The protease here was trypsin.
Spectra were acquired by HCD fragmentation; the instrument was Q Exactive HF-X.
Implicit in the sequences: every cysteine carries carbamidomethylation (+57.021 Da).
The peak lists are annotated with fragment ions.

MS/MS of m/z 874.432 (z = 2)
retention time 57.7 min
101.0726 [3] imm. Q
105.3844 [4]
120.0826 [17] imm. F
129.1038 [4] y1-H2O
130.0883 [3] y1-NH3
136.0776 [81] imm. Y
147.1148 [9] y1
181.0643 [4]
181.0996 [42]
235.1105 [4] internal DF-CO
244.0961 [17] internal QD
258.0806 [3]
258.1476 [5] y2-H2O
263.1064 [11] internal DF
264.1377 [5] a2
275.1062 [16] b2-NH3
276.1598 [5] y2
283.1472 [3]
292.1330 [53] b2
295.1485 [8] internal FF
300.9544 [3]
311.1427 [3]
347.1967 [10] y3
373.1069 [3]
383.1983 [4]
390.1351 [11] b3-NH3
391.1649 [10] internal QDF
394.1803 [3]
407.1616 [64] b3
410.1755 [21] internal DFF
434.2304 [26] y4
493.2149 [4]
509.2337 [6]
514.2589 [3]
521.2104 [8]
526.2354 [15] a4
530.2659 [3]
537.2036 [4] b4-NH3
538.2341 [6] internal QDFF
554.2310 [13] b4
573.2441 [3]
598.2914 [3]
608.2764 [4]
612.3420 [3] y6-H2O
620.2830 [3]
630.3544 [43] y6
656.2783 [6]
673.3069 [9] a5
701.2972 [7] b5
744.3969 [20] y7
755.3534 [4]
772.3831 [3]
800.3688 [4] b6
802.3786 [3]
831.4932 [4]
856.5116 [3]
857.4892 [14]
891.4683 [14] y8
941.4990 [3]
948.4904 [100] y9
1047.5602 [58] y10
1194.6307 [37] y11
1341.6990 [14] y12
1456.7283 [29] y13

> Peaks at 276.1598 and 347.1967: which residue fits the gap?
Spacing 71.0369 -> alanine (A), residue mass 71.0371.

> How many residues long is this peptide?
It has 15 residues.

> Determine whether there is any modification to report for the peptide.
No modification to report.

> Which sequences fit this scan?
1) YQDFFVGFNPVSAEK	99%

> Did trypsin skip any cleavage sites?
No missed cleavages.